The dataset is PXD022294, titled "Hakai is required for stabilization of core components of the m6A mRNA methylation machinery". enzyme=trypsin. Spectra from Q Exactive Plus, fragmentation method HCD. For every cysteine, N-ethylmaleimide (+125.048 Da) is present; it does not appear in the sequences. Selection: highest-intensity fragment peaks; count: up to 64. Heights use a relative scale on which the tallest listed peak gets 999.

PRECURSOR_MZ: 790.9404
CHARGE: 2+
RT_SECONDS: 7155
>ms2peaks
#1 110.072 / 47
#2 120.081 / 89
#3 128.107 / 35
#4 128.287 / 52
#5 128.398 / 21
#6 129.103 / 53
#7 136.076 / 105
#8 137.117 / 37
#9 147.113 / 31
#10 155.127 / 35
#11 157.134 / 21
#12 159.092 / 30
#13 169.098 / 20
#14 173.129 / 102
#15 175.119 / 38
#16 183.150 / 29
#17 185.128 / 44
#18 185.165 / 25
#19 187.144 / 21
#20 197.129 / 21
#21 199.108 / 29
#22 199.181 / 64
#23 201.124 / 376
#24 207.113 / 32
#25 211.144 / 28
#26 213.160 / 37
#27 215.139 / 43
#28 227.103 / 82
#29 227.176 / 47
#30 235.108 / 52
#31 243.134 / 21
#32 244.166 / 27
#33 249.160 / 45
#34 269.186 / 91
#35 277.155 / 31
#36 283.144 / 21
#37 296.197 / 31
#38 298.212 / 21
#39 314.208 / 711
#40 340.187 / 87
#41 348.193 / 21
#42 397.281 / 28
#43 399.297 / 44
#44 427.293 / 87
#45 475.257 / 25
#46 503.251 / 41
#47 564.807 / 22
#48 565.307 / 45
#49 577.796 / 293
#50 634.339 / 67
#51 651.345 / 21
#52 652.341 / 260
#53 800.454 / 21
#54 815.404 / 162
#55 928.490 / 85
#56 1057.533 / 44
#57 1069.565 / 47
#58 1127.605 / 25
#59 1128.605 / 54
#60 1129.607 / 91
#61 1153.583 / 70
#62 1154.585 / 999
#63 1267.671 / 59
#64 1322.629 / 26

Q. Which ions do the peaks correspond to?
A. 1154.585 y9 | 314.208 b3 | 201.124 b2 | 577.796 y9++ | 652.341 y5 | 815.404 y6 | 136.076 Y immonium | 173.129 a2 | 427.293 b4 | 340.187 internal LPE | 928.490 y7 | 227.103 internal PE | 634.339 y10++ | 199.181 internal LL-CO | 1267.671 y10 | 227.176 internal LL | 249.160 internal LY-CO | 185.128 y1 | 399.297 a4 | 1057.533 y8 | 215.139 internal EL-CO | 503.251 internal PELY | 277.155 internal LY | 296.197 b3-H2O | 183.150 internal LP-CO | 199.108 internal PE-CO | 211.144 internal LP | 243.134 internal EL

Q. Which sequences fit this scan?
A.
* SLLLPELYPNQQR[Label:13C(6)15N(4)] (confidence 99%)

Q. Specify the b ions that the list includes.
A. b2, b3 and b4.

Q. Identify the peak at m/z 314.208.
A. It is b3 at m/z 314.208: the first 3 residues (SLL), charge 1+.